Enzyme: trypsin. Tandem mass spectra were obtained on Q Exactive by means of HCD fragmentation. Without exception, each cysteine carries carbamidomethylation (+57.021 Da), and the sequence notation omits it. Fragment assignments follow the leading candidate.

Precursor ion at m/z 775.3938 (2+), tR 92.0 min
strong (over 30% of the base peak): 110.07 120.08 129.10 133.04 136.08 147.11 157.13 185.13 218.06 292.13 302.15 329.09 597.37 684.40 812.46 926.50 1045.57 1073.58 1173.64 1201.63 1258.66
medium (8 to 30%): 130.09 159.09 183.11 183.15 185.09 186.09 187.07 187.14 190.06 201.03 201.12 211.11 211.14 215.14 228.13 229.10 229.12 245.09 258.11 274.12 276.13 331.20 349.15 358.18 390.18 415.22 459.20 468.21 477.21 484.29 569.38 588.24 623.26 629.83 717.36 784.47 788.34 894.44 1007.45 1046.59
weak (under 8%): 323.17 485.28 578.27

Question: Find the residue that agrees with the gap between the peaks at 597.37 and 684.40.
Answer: Difference 87.03, in line with serine (S) (residue mass 87.03).

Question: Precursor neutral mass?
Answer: In daltons, 1548.773, from (m/z − 1.00728) × 2.

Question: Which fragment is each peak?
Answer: b5 at 597.37, b9 at 926.50, y2 at 292.13, imm(F) at 120.08, b11 at 1201.63, b8 at 812.46, imm(C(cam)) at 133.04, b6 at 684.40, b10 at 1073.58, b12 at 1258.66, a11 at 1173.64, y3 at 349.15, b4 at 484.29, y2-H2O at 274.12, y4-H2O at 459.20, a5 at 569.38, b12 2+ at 629.83, y4 at 477.21, int. NFQ at 390.18, a8 at 784.47, int. DVIS at 415.22

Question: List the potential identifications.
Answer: IRDVISGANFQGCL (firm, 99%)

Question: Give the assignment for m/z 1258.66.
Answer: m/z 1258.66 is labelled b12, which refers to the first 12 residues (IRDVISGANFQG), charge 1+.

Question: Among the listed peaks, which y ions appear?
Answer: y2, y3 and y4.

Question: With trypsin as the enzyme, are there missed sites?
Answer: The number of missed sites is 1: after R2.

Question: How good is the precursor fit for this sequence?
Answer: Calculation gives m/z 775.3932, hence an error of +0.8 ppm.